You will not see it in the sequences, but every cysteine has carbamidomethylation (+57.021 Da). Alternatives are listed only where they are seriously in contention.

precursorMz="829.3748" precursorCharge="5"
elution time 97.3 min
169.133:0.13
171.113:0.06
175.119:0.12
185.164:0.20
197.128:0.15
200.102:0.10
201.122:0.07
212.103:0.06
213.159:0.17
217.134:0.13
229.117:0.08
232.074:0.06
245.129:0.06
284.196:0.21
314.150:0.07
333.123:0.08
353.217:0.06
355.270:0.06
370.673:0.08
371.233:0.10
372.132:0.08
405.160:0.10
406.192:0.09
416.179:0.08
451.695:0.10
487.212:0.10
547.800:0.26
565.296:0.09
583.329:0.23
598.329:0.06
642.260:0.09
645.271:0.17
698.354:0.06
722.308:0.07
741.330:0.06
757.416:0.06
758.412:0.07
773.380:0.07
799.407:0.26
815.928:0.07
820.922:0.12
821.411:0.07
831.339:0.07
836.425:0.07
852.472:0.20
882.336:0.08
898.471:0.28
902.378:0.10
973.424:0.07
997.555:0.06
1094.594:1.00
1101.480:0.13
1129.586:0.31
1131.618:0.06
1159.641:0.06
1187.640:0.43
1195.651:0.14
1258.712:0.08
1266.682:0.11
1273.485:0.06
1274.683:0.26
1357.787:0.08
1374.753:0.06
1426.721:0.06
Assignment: VLSCPNCAAQVEFDPDTHAAECPFCATPVVTDTGIHR
Probability: 90%
Runners-up: none close
PTMs: only the fixed ones | Formula: C175H268N50O59S4 | Monoisotopic mass: 4141.8391 Da | Intensity explained: 56% | Taxon: Ruegeria pomeroyi | Measured neutral mass: 4141.838 Da | Order taken from the database: V1-L2, S3-C7, V11-F24, T33-H36
Assigned peaks: 175.119: y1 +R | 583.329: y5 | 698.354: y6 +D | 799.407: y7 +T | 898.471: y8 +V | 997.555: y9 +V | 1094.594: y10 +P | 547.800: y10++ | 1195.651: y11 +T | 598.329: y11++ | 1266.682: y12 +A | 1426.721: y13 +C | 213.159: b2 +VL | 831.339: b7 | 902.378: b8 +A | 973.424: b9 +A | 1101.480: b10 +Q | 185.164: a2 | 169.133: int PV-CO | 171.113: int GI | 197.128: int PV | 200.102: int AQ | 201.122: int LS | 212.103: int PN | 217.134: int PF-CO | 229.117: int VE | 232.074: int CA | 245.129: int PF | 333.123: int CAT | 372.132: int CPN | 405.160: int CPF

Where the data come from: Species listed for the study: Alteromonas macleodii and Ruegeria pomeroyi DSS-3. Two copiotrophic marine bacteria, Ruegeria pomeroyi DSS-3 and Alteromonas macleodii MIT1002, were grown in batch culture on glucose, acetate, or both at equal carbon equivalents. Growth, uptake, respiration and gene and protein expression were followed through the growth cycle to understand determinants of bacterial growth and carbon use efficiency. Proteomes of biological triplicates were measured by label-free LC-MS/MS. Conditions of this sample: strain: DSS-3; material: cells; medium: glucose + acetate. The peptides result from digestion with trypsin. The instrument used was Orbitrap Fusion.